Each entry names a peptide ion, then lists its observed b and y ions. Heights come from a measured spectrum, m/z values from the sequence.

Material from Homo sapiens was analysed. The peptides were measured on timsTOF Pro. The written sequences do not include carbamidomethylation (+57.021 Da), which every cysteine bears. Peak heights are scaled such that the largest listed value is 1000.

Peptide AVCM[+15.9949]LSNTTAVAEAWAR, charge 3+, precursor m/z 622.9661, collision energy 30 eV
(1065.470 255) b10;(974.505 200) y9;(893.386 251) b8;(873.458 770) y8;(802.421 230) y7;(703.352 315) y6;(632.315 1000) y5;(595.302 430) y11(2+);(591.263 838) b5;(538.280 570) y10(2+);
(503.272 332) y4;(478.179 315) b4;(432.235 315) y3;(401.714 532) y7(2+);(331.143 443) b3;(246.156 753) y2

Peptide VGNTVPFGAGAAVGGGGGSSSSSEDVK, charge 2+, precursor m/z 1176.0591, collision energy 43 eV
(1141.600 1000) b13;(1042.532 624) b12;(843.436 693) b9;(715.377 664) b7;(471.256 693) b5

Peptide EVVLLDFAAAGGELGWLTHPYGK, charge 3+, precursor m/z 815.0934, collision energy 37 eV
(1414.711 245) y13;(1143.604 94) b12;(1108.081 585) y21(2+);(1058.547 258) y20(2+);(1058.542 547) y9;(1029.562 415) b10;(1002.005 610) y19(2+);(1001.520 208) y8;(945.463 717) y18(2+);(887.949 1000) y17(2+);
(887.487 742) b8;(816.450 176) b7;(815.441 836) y7;(814.415 403) y16(2+);(778.896 629) y15(2+);(743.378 472) y14(2+);(707.859 497) y13(2+);(702.357 623) y6;(601.309 541) y5;(586.317 729) y10(2+);
(554.355 415) b5;(464.250 950) y4;(441.271 440) b4;(367.198 277) y3;(328.187 497) b3;(229.118 780) b2